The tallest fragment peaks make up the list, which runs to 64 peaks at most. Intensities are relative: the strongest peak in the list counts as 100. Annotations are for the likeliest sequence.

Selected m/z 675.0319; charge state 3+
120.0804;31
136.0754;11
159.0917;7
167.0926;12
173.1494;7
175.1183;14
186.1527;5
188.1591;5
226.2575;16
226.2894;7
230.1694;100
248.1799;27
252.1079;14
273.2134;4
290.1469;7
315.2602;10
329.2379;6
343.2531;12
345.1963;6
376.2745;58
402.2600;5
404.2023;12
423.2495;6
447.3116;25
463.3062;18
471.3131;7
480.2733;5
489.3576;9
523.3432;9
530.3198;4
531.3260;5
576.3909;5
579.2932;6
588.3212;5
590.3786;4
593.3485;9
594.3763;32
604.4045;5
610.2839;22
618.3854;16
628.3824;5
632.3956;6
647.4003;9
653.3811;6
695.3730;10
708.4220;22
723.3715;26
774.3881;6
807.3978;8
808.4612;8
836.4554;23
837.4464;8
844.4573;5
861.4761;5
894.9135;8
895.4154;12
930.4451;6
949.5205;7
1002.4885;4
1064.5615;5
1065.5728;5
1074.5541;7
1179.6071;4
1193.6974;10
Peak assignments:
y1	376.27
y2	447.31
y3	594.38
y4	708.42
y5^2	423.25
y6^2	480.27
y7	1074.55
b3	610.28
b4	723.37
b5	836.46
b6	949.52
b7	1064.56
a4	695.37
a5	808.46
Imm-F	120.08
Imm-Y	136.08
intact tag	230.17
b7 13C	1065.57
Proposed peptides: {"(+229.16)-GYC(+57.02)LIIN(+0.98)NHNFAK(+229.16)": "probable", "(+229.16)-GYC(+57.02)LIINN(+0.98)HNFAK(+229.16)": "outside chance"}
These differ only in where the modification sits.
Molecular formula: C86[13C]8H145N21[15N]2O24S; Theoretical neutral mass: 2022.0763 Da; Precursor mass error: -1.2 ppm; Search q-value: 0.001; Species: Homo sapiens

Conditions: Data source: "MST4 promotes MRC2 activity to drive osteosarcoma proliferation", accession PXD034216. The sample was prepared from Homo sapiens. The sample: strain: SaOS-2; material: osteosarcoma cells; tmt mix: MST4 overexpression and empty vector control, three replicates each. Protein digestion was performed with trypsin. Instrument: Orbitrap Fusion, HCD.